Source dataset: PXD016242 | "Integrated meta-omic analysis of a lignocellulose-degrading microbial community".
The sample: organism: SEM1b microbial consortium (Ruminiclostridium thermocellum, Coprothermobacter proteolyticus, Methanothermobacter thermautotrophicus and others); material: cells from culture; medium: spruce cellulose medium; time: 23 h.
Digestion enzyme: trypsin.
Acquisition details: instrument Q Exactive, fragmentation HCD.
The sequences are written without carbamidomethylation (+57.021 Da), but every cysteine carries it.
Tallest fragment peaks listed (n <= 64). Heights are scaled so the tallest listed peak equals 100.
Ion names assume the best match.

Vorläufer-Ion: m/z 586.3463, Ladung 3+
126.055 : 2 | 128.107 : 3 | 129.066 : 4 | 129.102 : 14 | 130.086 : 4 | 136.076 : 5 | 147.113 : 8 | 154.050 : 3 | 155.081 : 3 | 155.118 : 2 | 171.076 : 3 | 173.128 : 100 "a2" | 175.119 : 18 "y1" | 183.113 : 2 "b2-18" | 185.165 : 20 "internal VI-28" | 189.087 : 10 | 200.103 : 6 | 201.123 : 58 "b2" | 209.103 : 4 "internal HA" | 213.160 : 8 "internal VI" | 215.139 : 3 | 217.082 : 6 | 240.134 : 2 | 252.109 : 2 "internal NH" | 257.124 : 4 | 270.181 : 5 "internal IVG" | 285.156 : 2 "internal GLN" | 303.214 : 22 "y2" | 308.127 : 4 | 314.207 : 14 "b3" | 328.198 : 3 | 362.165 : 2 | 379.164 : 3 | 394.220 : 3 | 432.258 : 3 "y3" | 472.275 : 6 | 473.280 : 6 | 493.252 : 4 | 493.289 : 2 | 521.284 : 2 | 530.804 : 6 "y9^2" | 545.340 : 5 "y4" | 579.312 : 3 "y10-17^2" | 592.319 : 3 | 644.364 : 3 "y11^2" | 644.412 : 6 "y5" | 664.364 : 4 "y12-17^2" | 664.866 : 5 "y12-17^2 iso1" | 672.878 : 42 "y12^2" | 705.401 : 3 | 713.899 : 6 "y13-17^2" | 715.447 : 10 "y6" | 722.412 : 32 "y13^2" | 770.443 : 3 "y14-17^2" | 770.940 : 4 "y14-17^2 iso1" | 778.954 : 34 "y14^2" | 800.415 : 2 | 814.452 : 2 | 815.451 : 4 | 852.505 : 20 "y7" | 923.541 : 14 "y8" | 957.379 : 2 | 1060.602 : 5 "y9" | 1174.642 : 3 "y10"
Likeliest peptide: TVIVGLNHAHAVIEKR (very high, 99%)
PTMs: none; Mass error: +3.6 ppm; Explained intensity: 78%; Bonds covered: 14 of 15; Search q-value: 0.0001; Organism: Methanothermobacter thermautotrophicus; Stretches of unproven order: T1-V2